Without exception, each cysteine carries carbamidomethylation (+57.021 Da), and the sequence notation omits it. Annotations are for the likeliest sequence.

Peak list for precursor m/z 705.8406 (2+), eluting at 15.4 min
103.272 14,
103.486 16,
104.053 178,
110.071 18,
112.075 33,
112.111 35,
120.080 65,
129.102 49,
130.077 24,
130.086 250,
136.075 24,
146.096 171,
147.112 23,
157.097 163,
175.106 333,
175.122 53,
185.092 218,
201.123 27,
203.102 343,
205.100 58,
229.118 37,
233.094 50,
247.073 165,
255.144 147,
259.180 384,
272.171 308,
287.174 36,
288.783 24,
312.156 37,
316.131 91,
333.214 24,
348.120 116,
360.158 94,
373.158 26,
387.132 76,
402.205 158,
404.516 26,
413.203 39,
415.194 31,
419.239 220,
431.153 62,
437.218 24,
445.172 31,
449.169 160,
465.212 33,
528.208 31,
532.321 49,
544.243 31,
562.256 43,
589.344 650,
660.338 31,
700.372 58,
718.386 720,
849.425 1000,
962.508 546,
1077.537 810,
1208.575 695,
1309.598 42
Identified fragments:
imm M: 104.053
imm F: 120.080
a2: 175.106
b2-18: 185.092
internal-DL-28: 201.123
b2: 203.102
internal-TM-28: 205.100
internal-DL: 229.118
internal-TM: 233.094
internal-MD: 247.073
y2-17: 255.144
y2: 272.171
b3-18: 316.131
internal-TMD: 348.120
internal-MDL: 360.158
y3: 419.239
b4-18: 431.153
b4: 449.169
y4: 532.321
b5-18: 544.243
b5: 562.256
y5: 589.344
y6-18: 700.372
y6: 718.386
y7: 849.425
y8: 962.508
y9: 1077.537
y10: 1208.575
Candidates:
  TTMDLMEGLFPR | very strong, 99%
Theoretical neutral mass: 1409.6683 Da | Precursor mass error: -1.2 ppm | Share of listed intensity explained: 79% | Backbone bonds with an ion: 9 of 11 | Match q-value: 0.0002 | Measured neutral mass: 1409.667 Da

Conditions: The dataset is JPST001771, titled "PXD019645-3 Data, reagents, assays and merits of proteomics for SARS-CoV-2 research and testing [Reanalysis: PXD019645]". The study provides deep proteomes of cell line models used in SARS-CoV-2 research (Calu-3, Caco-2, ACE2-transfected A549, Vero E6) and follows proteome changes upon SARS-CoV-2 infection of Vero E6 cells. It also builds spectral libraries for DIA and PRM assays of viral proteins. Sample conditions: material: cells. Proteolysis: trypsin. Data acquired on Orbitrap Fusion Lumos.